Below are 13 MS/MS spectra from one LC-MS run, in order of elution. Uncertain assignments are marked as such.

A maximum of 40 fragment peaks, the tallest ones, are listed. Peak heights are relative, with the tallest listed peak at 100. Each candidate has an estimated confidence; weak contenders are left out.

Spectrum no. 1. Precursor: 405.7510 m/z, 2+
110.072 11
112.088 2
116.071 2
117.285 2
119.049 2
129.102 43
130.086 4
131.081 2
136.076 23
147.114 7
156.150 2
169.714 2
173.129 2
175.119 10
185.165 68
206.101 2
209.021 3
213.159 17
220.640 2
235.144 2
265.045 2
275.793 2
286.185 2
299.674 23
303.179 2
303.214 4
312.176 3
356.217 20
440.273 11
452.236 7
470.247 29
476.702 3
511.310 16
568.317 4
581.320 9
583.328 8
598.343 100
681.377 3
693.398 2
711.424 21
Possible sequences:
1. VLSAHRK (99%)
Modifications: none; Theoretical neutral mass: 809.4872 Da; Mass error: +0.3 ppm; Protein: Phosphorylase b kinase regulatory subunit alpha, liver isoform (PHKA2, P46019); Protein positions: 722-728; Residues whose order the peaks leave open: none
Matched peaks: 147.114 is y1, 303.214 is y2, 440.273 is y3, 511.310 is y4, 598.343 is y5, 299.674 is y5^2+, 711.424 is y6, 356.217 is y6^2+, 213.159 is b2, 129.102 is y1-H2O, 130.086 is y1-NH3, 286.185 is y2-NH3, 581.320 is y5-NH3, 185.165 is a2, 452.236 is internal SAHR, 110.072 is H immonium, 112.088 is R-NH3 immonium

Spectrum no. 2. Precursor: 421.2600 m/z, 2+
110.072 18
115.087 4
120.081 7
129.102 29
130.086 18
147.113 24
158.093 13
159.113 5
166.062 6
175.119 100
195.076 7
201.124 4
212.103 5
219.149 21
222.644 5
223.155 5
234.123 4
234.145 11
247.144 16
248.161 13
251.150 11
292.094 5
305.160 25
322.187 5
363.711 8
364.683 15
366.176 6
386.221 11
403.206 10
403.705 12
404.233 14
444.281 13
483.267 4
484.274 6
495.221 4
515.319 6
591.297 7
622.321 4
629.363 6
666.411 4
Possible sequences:
1. TKAPPLSK (85%)
Modifications: none; Theoretical neutral mass: 840.5069 Da; Mass error: -1.7 ppm; Protein: Probable ATP-dependent RNA helicase DHX37 (DHX37, Q8IY37); Protein positions: 59-66; Residues whose order the peaks leave open: T1-P4, P5-L6
Matched peaks: 147.113 is y1, 234.145 is y2, 444.281 is y4, 222.644 is y4^2+, 129.102 is y1-H2O, 130.086 is y1-NH3

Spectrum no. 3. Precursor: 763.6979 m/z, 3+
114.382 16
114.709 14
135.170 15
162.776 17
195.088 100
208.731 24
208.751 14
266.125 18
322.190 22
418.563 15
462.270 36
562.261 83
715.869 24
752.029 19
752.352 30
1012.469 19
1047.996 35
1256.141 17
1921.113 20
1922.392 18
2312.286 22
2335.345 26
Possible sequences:
1. GHAGTTDNEKRSESQGTAPAFK (60%)
Matched peaks: 462.270 is y4, 1012.469 is y19^2+, 1047.996 is y20^2+, 195.088 is b2, 266.125 is b3

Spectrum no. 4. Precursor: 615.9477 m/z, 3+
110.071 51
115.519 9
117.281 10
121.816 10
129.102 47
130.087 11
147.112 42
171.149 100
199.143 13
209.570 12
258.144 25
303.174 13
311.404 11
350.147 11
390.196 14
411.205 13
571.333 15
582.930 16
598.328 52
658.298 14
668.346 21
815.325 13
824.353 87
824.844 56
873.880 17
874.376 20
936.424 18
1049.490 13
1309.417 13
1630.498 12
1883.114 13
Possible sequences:
1. VVGC[Carbamidomethyl]DHELDSSKQEDK (90%)
Modifications: carbamidomethylation on C4; Theoretical neutral mass: 1844.8211 Da; Mass error: +0.1 ppm; Protein: Papilin (PAPLN, O95428); Protein positions: 156-171; Residues whose order the peaks leave open: G3-L8, S10-D15
Matched peaks: 147.112 is y1, 411.205 is y7^2+, 936.424 is y8, 824.353 is y14^2+, 873.880 is y15^2+, 199.143 is b2, 129.102 is y1-H2O, 130.087 is y1-NH3, 171.149 is a2, 110.071 is H immonium, 874.376 is y15^2+ iso1

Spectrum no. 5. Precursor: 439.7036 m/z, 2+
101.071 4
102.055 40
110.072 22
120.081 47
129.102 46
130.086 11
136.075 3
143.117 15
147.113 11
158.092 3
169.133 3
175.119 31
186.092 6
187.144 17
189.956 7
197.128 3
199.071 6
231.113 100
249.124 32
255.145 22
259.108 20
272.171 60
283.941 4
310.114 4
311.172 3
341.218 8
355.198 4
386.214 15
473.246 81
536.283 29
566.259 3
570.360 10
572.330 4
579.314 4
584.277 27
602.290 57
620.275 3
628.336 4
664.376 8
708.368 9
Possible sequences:
1. EFESNPR (99%)
Modifications: none; Theoretical neutral mass: 877.3930 Da; Mass error: -0.4 ppm; Protein: Integrin alpha-8 (ITGA8, P53708); Protein positions: 349-355; Residues whose order the peaks leave open: E1-F2
Matched peaks: 175.119 is y1, 272.171 is y2, 386.214 is y3, 473.246 is y4, 602.290 is y5, 158.092 is y1-NH3, 255.145 is y2-NH3, 584.277 is y5-H2O, 259.108 is b2-H2O, 102.055 is a1, 249.124 is a2, 120.081 is F immonium

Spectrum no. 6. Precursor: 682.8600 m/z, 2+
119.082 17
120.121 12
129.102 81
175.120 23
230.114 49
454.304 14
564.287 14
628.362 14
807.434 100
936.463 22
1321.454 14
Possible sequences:
1. TQAKEPGTYTLR (90%)
Modifications: none; Theoretical neutral mass: 1363.7096 Da; Mass error: -3.0 ppm; Protein: Trafficking protein particle complex subunit 10 (TRAPPC10, P48553); Protein positions: 745-756; Residues whose order the peaks leave open: T1-Q2, A3-K4, P6-L11
Matched peaks: 175.120 is y1, 807.434 is y7, 936.463 is y8, 230.114 is b2

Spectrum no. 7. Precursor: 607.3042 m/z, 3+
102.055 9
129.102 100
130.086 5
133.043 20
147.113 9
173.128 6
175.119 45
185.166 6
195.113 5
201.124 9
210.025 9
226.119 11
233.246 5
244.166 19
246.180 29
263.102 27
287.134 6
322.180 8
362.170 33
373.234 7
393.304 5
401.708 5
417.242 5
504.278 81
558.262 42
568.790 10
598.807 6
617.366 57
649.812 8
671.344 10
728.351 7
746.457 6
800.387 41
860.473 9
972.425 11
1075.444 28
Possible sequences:
1. SARQDLEC[Carbamidomethyl]DKISLER (99%)
Modifications: carbamidomethylation on C8; Theoretical neutral mass: 1818.8894 Da; Mass error: +0.7 ppm; Protein: Cingulin (CGN, Q9P2M7); Protein positions: 1011-1025; Residues whose order the peaks leave open: S1-D5, L13-E14
Matched peaks: 175.119 is y1, 417.242 is y3, 504.278 is y4, 617.366 is y5, 373.234 is y6^2+, 860.473 is y7, 558.262 is b5, 671.344 is b6, 800.387 is b7, 1075.444 is b9, 287.134 is y2-NH3, 649.812 is b11-H2O^2+, 173.128 is internal IS-CO, 201.124 is internal IS, 102.055 is E immonium, 133.043 is C(cam) immonium

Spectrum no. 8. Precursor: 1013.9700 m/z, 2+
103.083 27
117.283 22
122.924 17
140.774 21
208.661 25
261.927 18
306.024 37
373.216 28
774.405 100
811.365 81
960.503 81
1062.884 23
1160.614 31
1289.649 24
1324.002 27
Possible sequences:
1. TSSTC[Carbamidomethyl]SNESLSVGGTSVTPR (90%)
Modifications: carbamidomethylation on C5; Theoretical neutral mass: 2025.9273 Da; Mass error: -0.9 ppm; Protein: TBC1 domain family member 4 (TBC1D4, O60343); Protein positions: 749-768; Residues whose order the peaks leave open: T1-N7, S9-L10, S11-V12, G13-V17, T18-R20
Matched peaks: 373.216 is y3, 774.405 is y8, 960.503 is y10, 1160.614 is y12, 1289.649 is y13

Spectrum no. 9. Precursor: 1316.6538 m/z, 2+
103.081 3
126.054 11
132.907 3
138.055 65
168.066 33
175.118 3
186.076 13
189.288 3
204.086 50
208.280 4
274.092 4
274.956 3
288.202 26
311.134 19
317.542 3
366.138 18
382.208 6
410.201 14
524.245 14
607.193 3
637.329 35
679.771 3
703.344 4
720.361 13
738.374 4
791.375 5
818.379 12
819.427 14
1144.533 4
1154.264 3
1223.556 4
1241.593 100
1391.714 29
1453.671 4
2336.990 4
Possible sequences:
1. [Gln->pyro-Glu]-QAQVNLTVVDKPDPPAGTPC[Carbamidomethyl]ASDIR (99%)
Modifications: cyclisation to pyroglutamate on the N-terminus and carbamidomethylation on C20; Theoretical neutral mass: 2631.2963 Da; Mass error: -1.2 ppm; Protein: Myosin light chain kinase, smooth muscle (MYLK, Q15746); Protein positions: 1320-1344; Residues whose order the peaks leave open: Q1-Q3, V8-K11, P12-D13, P15-T18, P19-D23
Matched peaks: 175.118 is y1, 288.202 is y2, 818.379 is y7, 1144.533 is y11, 1241.593 is y12, 1453.671 is y14, 311.134 is b3, 410.201 is b4, 524.245 is b5, 637.329 is b6, 738.374 is b7, 1391.714 is b13, 720.361 is b7-H2O, 819.427 is b8-H2O, 382.208 is a4

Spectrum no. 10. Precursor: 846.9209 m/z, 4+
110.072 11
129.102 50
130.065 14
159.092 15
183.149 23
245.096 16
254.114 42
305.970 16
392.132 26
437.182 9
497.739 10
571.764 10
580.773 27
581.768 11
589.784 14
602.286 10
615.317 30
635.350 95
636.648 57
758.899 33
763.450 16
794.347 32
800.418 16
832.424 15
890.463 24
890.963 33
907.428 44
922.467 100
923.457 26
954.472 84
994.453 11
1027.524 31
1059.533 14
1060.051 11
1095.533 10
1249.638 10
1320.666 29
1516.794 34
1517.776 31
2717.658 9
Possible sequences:
1. NDKSYWLSTTAPLPM[Oxidation]M[Oxidation]PVAEDEIKPYISR (90%)
Modifications: oxidation on M15 and oxidation on M16; Theoretical neutral mass: 3383.6418 Da; Mass error: +3.8 ppm; Protein: Collagen alpha-2(IV) chain (COL4A2, P08572); Protein positions: 1561-1589; Residues whose order the peaks leave open: N1-W6, T9-A11, P12-L13, P14-M15, P17-V18, E20-I23, P25-R29
Matched peaks: 635.350 is y5, 763.450 is y6, 1249.638 is y10, 1320.666 is y11, 1516.794 is y13, 758.899 is y13^2+, 832.424 is y14^2+, 954.472 is y16^2+, 636.648 is y16^3+, 1059.533 is y18^2+, 794.347 is b6, 907.428 is b7, 994.453 is b8, 497.739 is b8^2+, 800.418 is y14-CH4SO^2+, 922.467 is y16-CH4SO^2+, 589.784 is b10-H2O^2+, 245.096 is internal PM[Oxidation], 392.132 is internal PM[Oxidation]M[Oxidation], 437.182 is internal SYW, 159.092 is W immonium

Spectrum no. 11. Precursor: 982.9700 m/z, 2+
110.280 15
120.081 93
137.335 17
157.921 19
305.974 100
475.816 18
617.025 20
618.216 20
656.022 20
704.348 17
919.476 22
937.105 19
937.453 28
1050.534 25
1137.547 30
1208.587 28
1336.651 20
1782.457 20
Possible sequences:
1. GFFNYQASIFAENFGPR (90%)
Modifications: none; Theoretical neutral mass: 1963.9217 Da; Mass error: +1.9 ppm; Protein: Solute carrier family 12 member 1 (SLC12A1, Q13621); Protein positions: 357-373; Residues whose order the peaks leave open: G1-Y5, F10-R17
Matched peaks: 937.453 is y8, 1050.534 is y9, 1137.547 is y10, 1208.587 is y11, 1336.651 is y12, 120.081 is F immonium

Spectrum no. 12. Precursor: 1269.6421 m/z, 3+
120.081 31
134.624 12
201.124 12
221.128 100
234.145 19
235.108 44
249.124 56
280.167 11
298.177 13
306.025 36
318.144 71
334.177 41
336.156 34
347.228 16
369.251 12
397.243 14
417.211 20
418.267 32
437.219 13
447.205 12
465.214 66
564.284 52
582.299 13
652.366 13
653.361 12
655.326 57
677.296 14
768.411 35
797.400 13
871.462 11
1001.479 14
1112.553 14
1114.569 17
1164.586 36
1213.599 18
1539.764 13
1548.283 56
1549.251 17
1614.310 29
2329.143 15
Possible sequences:
1. TFSFVMPSLVEEIPLDKDDLGFITSSQSAAYAISK (90%)
Modifications: none; Theoretical neutral mass: 3805.9012 Da; Mass error: +0.9 ppm; Protein: Glucose-6-phosphate exchanger SLC37A4 (SLC37A4, O43826); Protein positions: 30-64; Residues whose order the peaks leave open: T1-F2, F4-V5, M6-I23, S25-A29, A30-Y31, S34-K35
Matched peaks: 234.145 is y2, 347.228 is y3, 418.267 is y4, 652.366 is y6, 1112.553 is y11, 1213.599 is y12, 249.124 is b2, 336.156 is b3, 582.299 is b5, 201.124 is y4-NH3^2+, 655.326 is y13-NH3^2+, 318.144 is b3-H2O, 465.214 is b4-H2O, 564.284 is b5-H2O, 221.128 is a2, 235.108 is internal FS, 280.167 is internal PSL-H2O, 298.177 is internal PSL, 334.177 is internal SFV, 397.243 is internal PSLV, 120.081 is F immonium

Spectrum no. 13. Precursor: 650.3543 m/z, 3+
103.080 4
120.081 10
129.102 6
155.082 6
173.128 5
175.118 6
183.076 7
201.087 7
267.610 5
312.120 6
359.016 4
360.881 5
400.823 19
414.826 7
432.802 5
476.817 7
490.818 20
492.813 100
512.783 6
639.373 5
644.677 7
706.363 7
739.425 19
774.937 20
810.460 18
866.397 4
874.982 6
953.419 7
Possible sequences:
1. EAEAASIKIRTDAGFTLR (90%)
Modifications: none; Theoretical neutral mass: 1948.0378 Da; Mass error: +1.7 ppm; Protein: Vinculin (VCL, P18206); Protein positions: 1108-1125; Residues whose order the peaks leave open: E1-A2, S6-I7, K8-L17
Matched peaks: 175.118 is y1, 639.373 is y11^2+, 739.425 is y13^2+, 774.937 is y14^2+, 810.460 is y15^2+, 874.982 is y16^2+, 201.087 is b2, 183.076 is b2-H2O, 312.120 is b3-H2O, 644.677 is prec-NH3^3+, 120.081 is F immonium

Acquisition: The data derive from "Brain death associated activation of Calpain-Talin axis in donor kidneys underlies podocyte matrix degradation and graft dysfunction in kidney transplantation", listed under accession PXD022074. Source organism: Homo sapiens. Conditions of this sample: run type: fraction series; material: kidney cortex biopsy, pooled; fraction: gel slice 06. Digestion enzyme: trypsin. These spectra were measured on Q Exactive HF.